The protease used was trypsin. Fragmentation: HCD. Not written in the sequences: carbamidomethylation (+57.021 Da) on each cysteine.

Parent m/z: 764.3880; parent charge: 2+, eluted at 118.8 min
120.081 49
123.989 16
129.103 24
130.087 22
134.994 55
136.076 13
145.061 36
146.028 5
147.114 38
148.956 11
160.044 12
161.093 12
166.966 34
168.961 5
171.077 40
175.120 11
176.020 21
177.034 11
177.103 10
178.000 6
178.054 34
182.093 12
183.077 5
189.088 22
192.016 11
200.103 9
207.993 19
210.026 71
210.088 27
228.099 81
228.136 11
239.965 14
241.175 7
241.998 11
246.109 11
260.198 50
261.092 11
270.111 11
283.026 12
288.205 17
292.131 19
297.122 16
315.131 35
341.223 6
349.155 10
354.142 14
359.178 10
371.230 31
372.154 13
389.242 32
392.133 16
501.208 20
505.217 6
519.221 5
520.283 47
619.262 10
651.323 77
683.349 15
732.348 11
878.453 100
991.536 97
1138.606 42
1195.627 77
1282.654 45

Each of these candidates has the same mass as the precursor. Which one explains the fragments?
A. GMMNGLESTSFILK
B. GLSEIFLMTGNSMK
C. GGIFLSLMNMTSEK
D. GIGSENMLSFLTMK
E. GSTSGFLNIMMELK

(E)

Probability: 99%
Peak annotations: 120.08 imm. F, 129.10 y1-H2O, 130.09 y1-NH3, 145.06 b2, 147.11 y1, 161.09 internal ST-CO, 171.08 internal ST-H2O, 189.09 internal ST, 228.10 b3-H2O, 228.14 internal LN, 246.11 b3, 260.20 y2, 261.09 internal ME, 292.13 internal SGF, 315.13 b4-H2O, 341.22 internal LNI, 359.18 internal NIM, 371.23 y3-H2O, 372.15 b5-H2O, 389.24 y3, 392.13 internal MME, 505.22 internal IMME, 519.22 b6-H2O, 520.28 y4, 651.32 y5, 683.35 y12-H2O 2+, 878.45 y7, 991.54 y8, 1138.61 y9, 1195.63 y10, 1282.65 y11